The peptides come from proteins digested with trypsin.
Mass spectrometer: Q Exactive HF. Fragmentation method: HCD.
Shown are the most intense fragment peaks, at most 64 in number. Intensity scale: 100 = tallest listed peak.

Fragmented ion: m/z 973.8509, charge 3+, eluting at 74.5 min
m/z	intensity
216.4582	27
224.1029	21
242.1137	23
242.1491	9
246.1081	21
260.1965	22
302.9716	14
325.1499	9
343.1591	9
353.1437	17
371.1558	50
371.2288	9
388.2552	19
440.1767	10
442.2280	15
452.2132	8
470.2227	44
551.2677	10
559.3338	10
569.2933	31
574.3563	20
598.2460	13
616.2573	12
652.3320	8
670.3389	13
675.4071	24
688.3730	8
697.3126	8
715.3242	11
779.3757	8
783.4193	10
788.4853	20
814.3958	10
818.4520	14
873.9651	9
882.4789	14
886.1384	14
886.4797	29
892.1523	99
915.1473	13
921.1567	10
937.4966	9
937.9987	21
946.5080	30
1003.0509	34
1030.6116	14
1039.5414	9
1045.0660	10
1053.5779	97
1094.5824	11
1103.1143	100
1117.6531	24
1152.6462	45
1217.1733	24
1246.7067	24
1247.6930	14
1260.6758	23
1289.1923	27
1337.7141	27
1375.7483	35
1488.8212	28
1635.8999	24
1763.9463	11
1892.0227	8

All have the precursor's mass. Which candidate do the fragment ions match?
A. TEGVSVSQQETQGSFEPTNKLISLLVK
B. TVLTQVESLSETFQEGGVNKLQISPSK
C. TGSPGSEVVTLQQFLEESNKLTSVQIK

Answer: C, TGSPGSEVVTLQQFLEESNKLTSVQIK. The b and y ions that match come to 0 for A, 0 for B and 31 for C.

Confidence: 0.99
Interpreted peaks: 224.1029 [internal GSP-18]; 242.1137 [internal GSP]; 242.1491 [internal LQ]; 246.1081 [b3]; 260.1965 [y2]; 325.1499 [b4-18]; 343.1591 [b4]; 371.1558 [internal PGSE]; 371.2288 [y3-17]; 388.2552 [y3]; 470.2227 [internal PGSEV]; 559.3338 [y10^2+]; 569.2933 [internal PGSEVV]; 574.3563 [y5]; 598.2460 [b7-18]; 616.2573 [b7]; 675.4071 [y6]; 688.3730 [y12^2+]; 697.3126 [b8-18]; 715.3242 [b8]; 788.4853 [y7]; 814.3958 [b9]; 818.4520 [y14^2+]; 873.9651 [y15-17^2+]; 882.4789 [y15^2+]; 892.1523 [y24^3+]; 921.1567 [y25^3+]; 937.4966 [y16-18^2+]; 937.9987 [y16-17^2+]; 946.5080 [y16^2+]; 1003.0509 [y17^2+]; 1030.6116 [y9]; 1045.0660 [y18-17^2+]; 1053.5779 [y18^2+]; 1094.5824 [y19-17^2+]; 1103.1143 [y19^2+]; 1117.6531 [y10]; 1152.6462 [y20^2+]; 1217.1733 [y21^2+]; 1246.7067 [y11]; 1260.6758 [y22^2+]; 1289.1923 [y23^2+]; 1337.7141 [y24^2+]; 1375.7483 [y12]; 1488.8212 [y13]; 1635.8999 [y14]; 1763.9463 [y15]; 1892.0227 [y16]